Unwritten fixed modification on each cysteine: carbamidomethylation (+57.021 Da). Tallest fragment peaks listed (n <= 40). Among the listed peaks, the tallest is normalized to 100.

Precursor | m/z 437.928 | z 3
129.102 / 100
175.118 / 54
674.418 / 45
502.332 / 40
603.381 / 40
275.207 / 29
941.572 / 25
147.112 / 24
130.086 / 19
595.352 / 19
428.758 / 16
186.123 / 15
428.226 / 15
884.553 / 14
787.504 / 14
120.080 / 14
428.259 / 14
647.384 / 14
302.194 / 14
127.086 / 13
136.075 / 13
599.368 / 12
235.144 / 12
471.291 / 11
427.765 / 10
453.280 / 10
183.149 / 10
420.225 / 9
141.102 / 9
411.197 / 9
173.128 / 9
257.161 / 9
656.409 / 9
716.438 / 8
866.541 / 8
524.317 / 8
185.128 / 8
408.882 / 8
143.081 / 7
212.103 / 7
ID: [Carbamyl]-AAGKGPLATGGIKK 0.99
Elemental formula: C57H102N18O17 | Intensity explained: 64% | Protein's organism: Homo sapiens | Precursor neutral mass: 1310.762 Da | Residues the ladder does not order: A2-K4, G10-I12
Annotation:
  129.10 y1-H2O
  130.09 y1-NH3
  147.11 y1
  185.13 internal LA
  186.12 internal GK
  257.16 internal AGK
  275.21 y2
  302.19 y6(2+)
  411.20 b5-NH3
  428.23 b5
  471.29 y10(2+)
  502.33 y5
  599.37 y13(2+)
  603.38 y6
  656.41 y7-H2O
  674.42 y7
  787.50 y8
  866.54 y9-H2O
  884.55 y9
  941.57 y10

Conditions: The sample originates from Homo sapiens. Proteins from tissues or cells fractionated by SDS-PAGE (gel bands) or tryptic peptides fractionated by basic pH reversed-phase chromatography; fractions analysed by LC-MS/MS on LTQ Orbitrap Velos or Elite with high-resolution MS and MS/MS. Recorded for this sample: clinical group: histologically normal; time: fetal; material: testis; extract: basic reversed-phase peptide fractionation; method: basic reversed-phase fractionation, LTQ Orbitrap Elite; fraction: 21. Peptides were produced with trypsin as the protease. Acquired with HCD fragmentation.